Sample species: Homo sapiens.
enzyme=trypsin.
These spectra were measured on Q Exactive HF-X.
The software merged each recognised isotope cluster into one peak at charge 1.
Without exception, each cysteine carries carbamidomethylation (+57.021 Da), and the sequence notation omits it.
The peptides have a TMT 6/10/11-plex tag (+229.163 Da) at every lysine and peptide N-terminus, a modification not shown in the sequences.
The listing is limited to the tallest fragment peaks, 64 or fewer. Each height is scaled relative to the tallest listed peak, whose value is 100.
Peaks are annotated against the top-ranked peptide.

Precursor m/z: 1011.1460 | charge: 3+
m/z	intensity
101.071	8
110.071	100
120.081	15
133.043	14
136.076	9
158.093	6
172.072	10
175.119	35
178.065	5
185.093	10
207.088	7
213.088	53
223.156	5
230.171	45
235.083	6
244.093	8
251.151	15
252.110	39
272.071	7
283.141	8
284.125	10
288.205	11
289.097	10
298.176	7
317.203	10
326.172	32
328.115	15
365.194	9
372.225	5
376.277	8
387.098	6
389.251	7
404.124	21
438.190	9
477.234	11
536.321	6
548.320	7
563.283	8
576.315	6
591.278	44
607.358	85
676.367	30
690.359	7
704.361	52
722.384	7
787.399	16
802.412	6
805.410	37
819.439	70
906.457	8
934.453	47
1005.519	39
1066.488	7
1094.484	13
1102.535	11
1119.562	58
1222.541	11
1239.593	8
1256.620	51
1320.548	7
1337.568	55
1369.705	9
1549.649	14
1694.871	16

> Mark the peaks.
175.119 y1 +R | 288.205 y2 +L | 389.251 y3 +T | 536.321 y4 +F | 607.358 y5 +A | 722.384 y6 +D | 819.439 y7 +P | 1005.519 y8 +W | 1119.562 y9 +N | 1256.620 y10 +H | 1369.705 y11 +L | 1694.871 y14 +PDL | 317.203 b1 +S | 477.234 b2 +C | 591.278 b3 +N | 704.361 b4 +I | 805.410 b5 +T | 934.453 b6 +E | 1094.484 b7 +C | 1222.541 b8 +Q | 1337.568 b9 +D | 1549.649 b11 +PD | 158.093 y1-NH3 | 372.225 y3-NH3 | 802.412 y7-NH3 | 1102.535 y9-NH3 | 1239.593 y10-NH3 | 787.399 b5-H2O | 1320.548 b9-NH3 | 563.283 a3 | 676.367 a4 | 906.457 a6 | 1066.488 a7 | 185.093 int(DP-CO) | 213.088 int(DP) | 223.156 int(LH-CO) | 244.093 int(QD) | 251.151 int(LH) | 252.110 int(HN) | 284.125 int(PDA) | 289.097 int(CQ) | 326.172 int(PDL) | 328.115 int(DPD) | 365.194 int(LHN) | 404.124 int(CQD) | 438.190 int(HNW) | 576.315 int(PDLLH) | 690.359 int(PDLLHN) | 101.071 Imm-Q | 110.071 Imm-H | 120.081 Imm-F | 133.043 Imm-C(cam) | 230.171 tag ion

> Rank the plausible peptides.
- SCNITECQDPDLLHNWPDAFTLR | very high, 99%

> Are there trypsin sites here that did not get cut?
It has none.

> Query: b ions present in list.
b1, b2, b3, b4, b5, b6, b7, b8, b9 and b11.

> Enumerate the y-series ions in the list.
y1, y2, y3, y4, y5, y6, y7, y8, y9, y10, y11 and y14.